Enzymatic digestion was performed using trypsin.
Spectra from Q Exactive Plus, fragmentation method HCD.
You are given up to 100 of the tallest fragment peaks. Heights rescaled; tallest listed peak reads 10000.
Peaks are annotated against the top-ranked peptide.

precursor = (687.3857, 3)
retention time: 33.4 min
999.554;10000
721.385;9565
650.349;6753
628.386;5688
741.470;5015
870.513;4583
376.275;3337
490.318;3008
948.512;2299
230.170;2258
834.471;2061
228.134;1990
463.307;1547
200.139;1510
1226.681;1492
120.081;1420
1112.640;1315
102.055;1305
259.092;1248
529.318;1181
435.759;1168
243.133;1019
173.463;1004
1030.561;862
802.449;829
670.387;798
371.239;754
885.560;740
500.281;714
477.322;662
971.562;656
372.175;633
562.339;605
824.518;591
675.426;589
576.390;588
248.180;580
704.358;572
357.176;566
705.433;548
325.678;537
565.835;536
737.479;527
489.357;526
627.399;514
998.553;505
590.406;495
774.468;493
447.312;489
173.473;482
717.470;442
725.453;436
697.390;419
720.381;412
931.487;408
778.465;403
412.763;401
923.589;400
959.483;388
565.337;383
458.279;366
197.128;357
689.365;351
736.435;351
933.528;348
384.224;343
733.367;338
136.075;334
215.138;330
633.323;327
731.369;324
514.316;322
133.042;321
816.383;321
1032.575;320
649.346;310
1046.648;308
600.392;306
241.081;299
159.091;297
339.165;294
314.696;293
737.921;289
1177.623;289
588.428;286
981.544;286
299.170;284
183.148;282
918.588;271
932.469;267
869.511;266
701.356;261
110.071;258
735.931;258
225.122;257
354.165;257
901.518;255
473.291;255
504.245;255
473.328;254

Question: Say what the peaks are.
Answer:
376.275 y1 +K(tmt)
490.318 y2 +N
650.349 y3 +C(cam)
325.678 y3²⁺
721.385 y4 +A
834.471 y5 +I
948.512 y6 +N
458.279 b2 +(tmt)-VE
529.318 b3 +A
628.386 b4 +V
741.470 b5 +L
870.513 b6 +E
999.554 b7 +Q(deam)
1112.640 b8 +I
1226.681 b9 +N
473.291 y2-NH3
633.323 y3-NH3
704.358 y4-NH3
931.487 y6-NH3
981.544 b7-H2O
600.392 a4
971.562 a7
200.139 internal IN-CO
215.138 internal LE-CO
225.122 internal LE-H2O
228.134 internal IN
241.081 internal EQ(deam)-H2O
243.133 internal LE
259.092 internal EQ(deam)
299.170 internal NIA
354.165 internal LEQ(deam)-H2O
357.176 internal Q(deam)IN
372.175 internal LEQ(deam)
102.055 immonium E
133.042 immonium C(cam)
230.170 whole tag

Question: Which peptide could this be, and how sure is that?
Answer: (tmt)-VEAVLEQ(deam)INIAC(cam)NK(tmt), probability 99%

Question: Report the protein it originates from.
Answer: Serine hydroxymethyltransferase (CTHT_0016310, G0S282, Chaetomium thermophilum), residues 372 to 385.

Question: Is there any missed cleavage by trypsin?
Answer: No site was missed.

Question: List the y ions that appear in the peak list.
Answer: y1, y2, y3, y4, y5 and y6.

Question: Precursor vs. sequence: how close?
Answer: Using the theoretical m/z of 687.3869, one obtains an error of -1.8 ppm.